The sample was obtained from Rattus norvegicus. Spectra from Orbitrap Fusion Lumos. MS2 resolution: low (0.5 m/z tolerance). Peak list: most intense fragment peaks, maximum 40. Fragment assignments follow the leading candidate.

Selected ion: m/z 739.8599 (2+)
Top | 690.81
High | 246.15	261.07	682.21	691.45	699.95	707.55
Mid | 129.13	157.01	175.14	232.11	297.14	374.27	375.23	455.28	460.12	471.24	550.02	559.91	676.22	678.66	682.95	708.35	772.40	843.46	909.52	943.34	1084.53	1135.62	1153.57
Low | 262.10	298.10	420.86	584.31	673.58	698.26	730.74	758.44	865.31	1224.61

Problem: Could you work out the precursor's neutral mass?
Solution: Using (m/z − 1.00728) × 2, the mass is 1477.705 Da.

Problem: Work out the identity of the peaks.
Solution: {"y1": 175.14, "y2": 246.15, "y3": 375.23, "y8": 772.40, "y9": 843.46, "y11": 1084.53, "b8": 865.31, "y12-H3PO4": 1153.57, "y13-H3PO4": 1224.61, "b3-H3PO4": 297.14, "b10-H3PO4": 909.52, "b12-H3PO4": 1135.62, "a1": 129.13, "y4-NH3 or b10-H3PO4^2": 455.28, "parent-H3PO4^2": 690.81}

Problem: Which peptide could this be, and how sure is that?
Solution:
1. RAS[Phospho]LQASAAAPEAR, very high